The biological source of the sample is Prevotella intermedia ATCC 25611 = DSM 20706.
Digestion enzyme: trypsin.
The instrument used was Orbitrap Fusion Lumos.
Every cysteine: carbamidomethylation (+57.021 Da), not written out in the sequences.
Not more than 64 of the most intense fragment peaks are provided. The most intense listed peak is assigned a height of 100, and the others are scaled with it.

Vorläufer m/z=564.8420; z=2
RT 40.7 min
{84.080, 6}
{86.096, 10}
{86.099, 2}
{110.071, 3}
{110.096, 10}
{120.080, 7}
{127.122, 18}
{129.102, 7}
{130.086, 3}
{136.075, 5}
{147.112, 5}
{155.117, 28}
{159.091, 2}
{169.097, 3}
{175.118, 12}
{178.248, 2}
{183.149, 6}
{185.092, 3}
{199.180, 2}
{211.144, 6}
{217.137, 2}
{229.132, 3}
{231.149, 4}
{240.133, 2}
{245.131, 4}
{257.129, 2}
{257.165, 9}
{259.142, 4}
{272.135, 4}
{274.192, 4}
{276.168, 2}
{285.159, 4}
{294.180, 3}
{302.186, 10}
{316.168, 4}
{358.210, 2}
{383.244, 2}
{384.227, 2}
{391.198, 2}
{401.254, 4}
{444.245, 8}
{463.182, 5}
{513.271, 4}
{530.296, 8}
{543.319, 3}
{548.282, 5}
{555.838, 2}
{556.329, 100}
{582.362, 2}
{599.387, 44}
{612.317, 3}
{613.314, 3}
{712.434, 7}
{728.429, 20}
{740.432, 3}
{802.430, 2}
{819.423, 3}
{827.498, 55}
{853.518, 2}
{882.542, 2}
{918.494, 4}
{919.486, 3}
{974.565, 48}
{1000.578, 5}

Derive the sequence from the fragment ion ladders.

With m/z 564.8420 and charge 2+, the precursor has a neutral mass of 1127.669 Da.

Start at 19.018 (water plus a proton) and follow the y series from the C-terminus:
y1 175.118: +156.100 = R
y2 276.168: +101.050 = T
y? 599.387: +323.219 = a gap (residues unknown)
y? 728.429: +129.042 = E
y? 827.498: +99.069 = V
y? 974.565: +147.067 = F
What remains between the final y ion and the whole peptide (MH+)? 154.11 = K with the terminal +26.02

Stepping through the b ions from the N-terminus, beginning from a proton (1.007):
b1 155.117: +154.110 = K with the terminal +26.02
b2 302.186: +147.069 = F
b3 401.254: +99.068 = V
b4 530.296: +129.042 = E
b6 740.432: +210.136 = a gap that could be L/I + P
b7 853.518: +113.086 = L/I
The last b ion falls 257.15 short of MH+ minus water, which corresponds to a gap that could be E + K, or R + T

These singly charged ions give only part of the sequence: [Delta:H(2)C(2)]-KFVE<210.136>LTR. Mass does not tell L from I, so L stands for either.

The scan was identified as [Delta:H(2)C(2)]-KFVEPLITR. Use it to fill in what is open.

210.136 Da is PL, whose residues add up to 210.137.
Calculated mass 1127.670 Da; observed 1127.669 Da.

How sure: good, 90%
Peak identities: 84.080 immonium K-17 | 86.096 immonium L/I | 120.080 immonium F | 127.122 a1 | 155.117 b1 | 175.118 y1 | 183.149 int PL-28 | 211.144 int PL | 259.142 y2-17 | 274.192 a2 | 276.168 y2 | 285.159 b2-17 | 302.186 b2 | 383.244 b3-18 | 384.227 b3-17 | 401.254 b3 | 513.271 b4-17 | 530.296 b4 | 555.838 parent-18^2 | 556.329 parent-17^2 | 582.362 y5-17 | 599.387 y5 | 712.434 a6 | 728.429 y6 | 740.432 b6 | 827.498 y7 | 853.518 b7 | 974.565 y8